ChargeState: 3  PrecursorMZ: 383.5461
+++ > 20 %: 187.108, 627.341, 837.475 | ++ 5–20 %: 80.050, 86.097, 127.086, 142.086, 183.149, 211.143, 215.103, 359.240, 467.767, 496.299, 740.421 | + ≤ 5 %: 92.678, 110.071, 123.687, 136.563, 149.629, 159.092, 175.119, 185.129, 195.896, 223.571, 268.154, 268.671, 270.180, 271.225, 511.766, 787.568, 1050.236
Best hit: DVPPIMHALR
Probability correct: 99%
Elemental formula: C51H85N15O13S
Explained intensity: 82%
Bonds covered: 7 of 9
Source protein: protein-synthesizing GTPase (eif2g, A0A060HNT1)
Position in protein: 219-228
Taxon: Nitrososphaera viennensis
Fragment assignments:
immonium L/I	86.097
immonium H	110.071
y1	175.119
PI-CO internal	183.149
AL internal	185.129
a2	187.108
PI internal	211.143
b2	215.103
y3	359.240
y8^2	467.767
y4	496.299
y5	627.341
y6	740.421
y7	837.475

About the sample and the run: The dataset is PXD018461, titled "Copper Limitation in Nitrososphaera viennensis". Sample organism: Nitrososphaera viennensis EN76. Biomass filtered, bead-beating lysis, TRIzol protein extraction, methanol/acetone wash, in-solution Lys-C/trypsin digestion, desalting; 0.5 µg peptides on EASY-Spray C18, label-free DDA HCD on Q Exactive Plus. Conditions of this sample: strain: EN76; material: cells; treatment: copper limitation (TETA chelator); time: 13 days; extract: TRIzol protein extract. Digestion of the proteins employed trypsin. Analysis was carried out on Q Exactive Plus. Multiply charged fragments may be listed at their singly charged m/z, since the data were charge-deconvoluted.